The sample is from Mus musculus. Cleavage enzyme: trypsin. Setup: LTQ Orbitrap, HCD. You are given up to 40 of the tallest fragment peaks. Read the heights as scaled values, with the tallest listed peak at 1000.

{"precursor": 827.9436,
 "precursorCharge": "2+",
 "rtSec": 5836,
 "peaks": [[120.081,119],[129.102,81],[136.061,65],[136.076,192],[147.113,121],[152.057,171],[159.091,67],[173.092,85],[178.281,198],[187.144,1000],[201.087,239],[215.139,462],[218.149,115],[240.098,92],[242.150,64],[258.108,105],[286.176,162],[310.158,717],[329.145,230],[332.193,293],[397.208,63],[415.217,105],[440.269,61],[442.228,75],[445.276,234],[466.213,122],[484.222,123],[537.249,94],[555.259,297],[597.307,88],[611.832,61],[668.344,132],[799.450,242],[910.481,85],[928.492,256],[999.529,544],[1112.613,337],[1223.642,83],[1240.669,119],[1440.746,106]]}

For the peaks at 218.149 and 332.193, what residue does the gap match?
The distance between the peaks is 114.044, which fits the residue mass of asparagine (N), 114.043.

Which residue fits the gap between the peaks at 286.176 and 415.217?
The separation is 129.041, consistent with glutamate (E) at residue mass 129.043.

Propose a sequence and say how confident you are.
TIAEQLAEK(+226.08)INAK, probability 0.90

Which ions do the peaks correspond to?
y1-H2O = 129.10, y1 = 147.11, int AE-CO = 173.09, a2 = 187.14, int AE = 201.09, b2 = 215.14, y2 = 218.15, int EQ-H2O = 240.10, int QL = 242.15, int EQ = 258.11, b3 = 286.18, int AEQ = 329.15, y3 = 332.19, b4-H2O = 397.21, b4 = 415.22, int IAEQ = 442.23, y4 = 445.28, int EK(+226.08)-H2O = 466.21, int EK(+226.08) = 484.22, int AEK(+226.08)-H2O = 537.25, int AEK(+226.08) = 555.26, int EK(+226.08)I = 597.31, y9-H2O++ = 611.83, int LAEK(+226.08) = 668.34, y5 = 799.45, y6-H2O = 910.48, y6 = 928.49, y7 = 999.53, y8 = 1112.61, y9-NH3 = 1223.64, y9 = 1240.67, y11 = 1440.75

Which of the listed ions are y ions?
y1, y2, y3, y4, y5, y6, y7, y8, y9 and y11.

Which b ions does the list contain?
b2, b3 and b4.

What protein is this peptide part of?
Probable ATP-dependent RNA helicase DDX46 (Ddx46, Q569Z5), residues 896 to 908.